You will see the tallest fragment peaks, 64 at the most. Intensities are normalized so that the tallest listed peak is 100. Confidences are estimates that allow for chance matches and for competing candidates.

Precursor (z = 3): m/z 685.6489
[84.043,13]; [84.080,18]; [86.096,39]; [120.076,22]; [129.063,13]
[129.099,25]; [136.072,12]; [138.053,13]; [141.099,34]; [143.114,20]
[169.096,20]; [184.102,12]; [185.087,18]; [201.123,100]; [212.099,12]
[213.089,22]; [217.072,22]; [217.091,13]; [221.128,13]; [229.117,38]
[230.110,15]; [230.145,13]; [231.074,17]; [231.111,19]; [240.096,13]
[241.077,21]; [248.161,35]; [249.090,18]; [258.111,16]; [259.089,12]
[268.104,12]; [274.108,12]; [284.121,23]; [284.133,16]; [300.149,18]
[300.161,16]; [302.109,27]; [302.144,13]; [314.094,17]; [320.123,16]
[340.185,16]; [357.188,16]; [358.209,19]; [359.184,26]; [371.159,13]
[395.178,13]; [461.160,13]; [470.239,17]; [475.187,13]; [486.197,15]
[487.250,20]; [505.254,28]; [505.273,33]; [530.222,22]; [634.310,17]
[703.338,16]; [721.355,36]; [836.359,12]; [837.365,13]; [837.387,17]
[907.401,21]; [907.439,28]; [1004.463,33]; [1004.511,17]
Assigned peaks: 84.043: Imm-E-H2O, 84.080: Imm-K-NH3, 86.096: Imm-L/I, 201.123: a2, 229.117: b2, 230.145: y2-H2O, 248.161: y2, 274.108: internal-ADS, 284.121: internal-DPA, 300.161: b3, 320.123: internal-AM[Oxidation]T, 358.209: y3-H2O, 359.184: y3-NH3, 371.159: internal-PADS, 461.160: internal-DSEE, 487.250: y4-H2O, 505.254: y4, 530.222: b5-H2O, 634.310: y5, 703.338: y6-H2O, 721.355: y6, 836.359: y7, 907.401: y8, 1004.463: y9
Assignment: DIAM[Oxidation]TFAGIDPADSEEQTK
Confidence in the match: 0.99
Also possible: n/a
Molecular formula: C86H135N21O35S
Theoretical neutral mass: 2053.9150 Da
Mass error: +4.8 ppm
Explained intensity: 46%
Bonds covered: 9 of 18
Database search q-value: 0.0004
Protein: Fumarate reductase flavoprotein subunit (frdA, Q9ZMP0)
Location: 347-365
Taxon: Helicobacter pylori
Measured neutral mass: 2053.925 Da

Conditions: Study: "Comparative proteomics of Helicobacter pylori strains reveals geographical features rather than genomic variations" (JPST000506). Conditions of this sample: organism: Helicobacter pylori. Cleavage enzyme: trypsin.